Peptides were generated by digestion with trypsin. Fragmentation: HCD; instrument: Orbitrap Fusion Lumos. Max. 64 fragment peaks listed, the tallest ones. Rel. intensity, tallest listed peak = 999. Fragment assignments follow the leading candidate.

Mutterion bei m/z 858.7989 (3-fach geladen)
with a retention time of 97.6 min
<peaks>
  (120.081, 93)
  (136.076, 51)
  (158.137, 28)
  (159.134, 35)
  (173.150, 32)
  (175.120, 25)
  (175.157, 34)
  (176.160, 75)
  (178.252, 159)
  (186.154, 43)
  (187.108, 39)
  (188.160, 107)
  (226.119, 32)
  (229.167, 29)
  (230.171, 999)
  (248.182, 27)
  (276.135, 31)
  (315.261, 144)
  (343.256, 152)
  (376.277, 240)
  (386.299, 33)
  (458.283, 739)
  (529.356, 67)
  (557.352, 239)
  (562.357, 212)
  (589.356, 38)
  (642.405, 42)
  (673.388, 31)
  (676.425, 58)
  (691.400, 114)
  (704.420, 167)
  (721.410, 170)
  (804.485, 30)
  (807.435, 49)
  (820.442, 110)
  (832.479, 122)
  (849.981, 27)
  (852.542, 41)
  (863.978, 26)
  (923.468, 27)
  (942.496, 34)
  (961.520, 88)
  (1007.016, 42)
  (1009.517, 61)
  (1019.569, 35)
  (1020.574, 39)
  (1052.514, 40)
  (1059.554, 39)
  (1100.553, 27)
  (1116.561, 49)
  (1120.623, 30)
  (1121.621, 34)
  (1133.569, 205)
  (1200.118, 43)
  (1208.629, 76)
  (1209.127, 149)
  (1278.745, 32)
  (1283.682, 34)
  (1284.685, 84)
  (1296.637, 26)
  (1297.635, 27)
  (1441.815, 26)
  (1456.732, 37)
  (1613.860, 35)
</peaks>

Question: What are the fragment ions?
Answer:
120.081: imm. F
136.076: imm. Y
230.171: intact tag
276.135: int FQ
315.261: a1
343.256: b1
376.277: y1
458.283: b2
529.356: a3
557.352: b3
562.357: y2
589.356: y5^2
673.388: y3-H2O
676.425: a4
691.400: y3
704.420: b4
721.410: y7^2
804.485: a5
807.435: y9^2
820.442: y4
832.479: b5
942.496: b12^2
961.520: b6
1007.016: b13^2
1009.517: y12^2
1116.561: y14^2
1133.569: b8
1278.745: y6
1296.637: b9
1297.635: b9 13C
1441.815: y7
1613.860: y9

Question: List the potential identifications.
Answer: {"(+229.16)-IDVFQEGDYTK(+229.16)EEWK(+229.16)": "near certain"}

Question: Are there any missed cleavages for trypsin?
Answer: 1 found, after K11.

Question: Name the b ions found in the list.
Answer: b1, b2, b3, b4, b5, b6, b8, b9, b12 and b13.

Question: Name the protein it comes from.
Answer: Aspartate-semialdehyde dehydrogenase (asd, B8FQZ0), residues 196 to 210.